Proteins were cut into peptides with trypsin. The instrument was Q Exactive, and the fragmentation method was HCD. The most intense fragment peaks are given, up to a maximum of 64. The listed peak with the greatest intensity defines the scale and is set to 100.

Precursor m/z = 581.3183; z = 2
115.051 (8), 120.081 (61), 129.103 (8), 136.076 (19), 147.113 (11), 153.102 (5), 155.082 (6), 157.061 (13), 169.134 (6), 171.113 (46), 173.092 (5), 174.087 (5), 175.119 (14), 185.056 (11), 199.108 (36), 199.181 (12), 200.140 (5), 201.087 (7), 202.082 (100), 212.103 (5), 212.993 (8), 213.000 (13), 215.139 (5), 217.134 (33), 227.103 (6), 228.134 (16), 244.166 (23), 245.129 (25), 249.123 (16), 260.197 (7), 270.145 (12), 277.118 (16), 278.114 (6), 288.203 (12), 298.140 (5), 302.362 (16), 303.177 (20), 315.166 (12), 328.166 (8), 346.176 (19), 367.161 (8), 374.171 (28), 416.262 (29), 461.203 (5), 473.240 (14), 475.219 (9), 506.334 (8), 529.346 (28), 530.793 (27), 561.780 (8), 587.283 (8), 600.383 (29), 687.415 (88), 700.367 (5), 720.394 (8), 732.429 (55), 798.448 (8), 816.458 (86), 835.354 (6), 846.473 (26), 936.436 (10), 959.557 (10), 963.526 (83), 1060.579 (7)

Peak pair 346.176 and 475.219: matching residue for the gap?
Gap: 129.043 | Match: glutamate (E) | Residue mass: 129.043

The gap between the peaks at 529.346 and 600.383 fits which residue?
Peak-to-peak difference 71.037; matches alanine (A), residue mass 71.037.

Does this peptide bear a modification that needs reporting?
No reportable modification.

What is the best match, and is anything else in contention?
TPFESAIIGAR
Assignment confidence: 99%

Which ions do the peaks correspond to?
120.081 imm. F, 171.113 a2, 175.119 y1, 199.108 b2, 217.134 int PF-CO, 245.129 int PF, 249.123 int FE-CO, 277.118 int FE, 303.177 y3, 328.166 b3-H2O, 346.176 b3, 374.171 int PFE, 416.262 y4, 461.203 int PFES, 475.219 b4, 529.346 y5, 530.793 y10^2, 600.383 y6, 687.415 y7, 798.448 y8-H2O, 816.458 y8, 963.526 y9, 1060.579 y10